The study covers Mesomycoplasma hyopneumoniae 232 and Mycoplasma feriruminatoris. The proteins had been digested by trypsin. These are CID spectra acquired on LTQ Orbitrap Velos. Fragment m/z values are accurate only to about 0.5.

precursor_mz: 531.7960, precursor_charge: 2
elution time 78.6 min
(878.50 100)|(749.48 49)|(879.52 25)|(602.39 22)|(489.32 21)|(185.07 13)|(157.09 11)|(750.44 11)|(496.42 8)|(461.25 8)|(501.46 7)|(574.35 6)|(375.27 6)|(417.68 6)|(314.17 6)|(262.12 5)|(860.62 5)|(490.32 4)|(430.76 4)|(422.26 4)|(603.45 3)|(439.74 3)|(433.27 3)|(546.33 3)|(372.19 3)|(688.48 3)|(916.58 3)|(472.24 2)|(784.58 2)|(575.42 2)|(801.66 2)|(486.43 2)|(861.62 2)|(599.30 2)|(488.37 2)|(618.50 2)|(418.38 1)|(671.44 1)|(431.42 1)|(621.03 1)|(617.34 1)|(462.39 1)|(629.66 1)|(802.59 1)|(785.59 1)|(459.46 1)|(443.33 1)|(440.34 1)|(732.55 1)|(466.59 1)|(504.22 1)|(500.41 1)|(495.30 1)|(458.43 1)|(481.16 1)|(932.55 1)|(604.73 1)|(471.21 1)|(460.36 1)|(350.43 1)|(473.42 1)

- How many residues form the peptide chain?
  A total of 9 residues.

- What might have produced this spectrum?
  AIEFLNLDK
Match confidence: 99%

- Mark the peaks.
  {"157.09": "a2", "185.07": "b2", "262.12": "y2", "314.17": "b3", "375.27": "y3", "430.76": "y7-H2O++", "433.27": "a4", "439.74": "y7++", "461.25": "b4", "462.39": "b4 13C", "472.24": "y4-NH3", "473.42": "y4-NH3 13C", "489.32": "y4", "490.32": "y4 13C", "496.42": "y8++", "546.33": "a5", "574.35": "b5", "575.42": "b5 13C", "602.39": "y5", "603.45": "y5 13C", "688.48": "b6", "749.48": "y6", "750.44": "y6 13C", "784.58": "b7-NH3", "785.59": "b7-NH3 13C", "860.62": "y7-H2O", "861.62": "y7-H2O 13C", "878.50": "y7", "879.52": "y7 13C", "916.58": "b8"}

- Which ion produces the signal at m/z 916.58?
  m/z: 916.58 | Ion: b8 | Description: the first 8 residues (AIEFLNLD), charge 1+

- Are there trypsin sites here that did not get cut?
  The peptide contains none.

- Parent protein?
  Probable nicotinate-nucleotide adenylyltransferase (nadD, Q600I1, Mesomycoplasma hyopneumoniae), residues 27 to 35.

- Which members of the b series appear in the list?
  b2, b3, b4, b5, b6 and b8.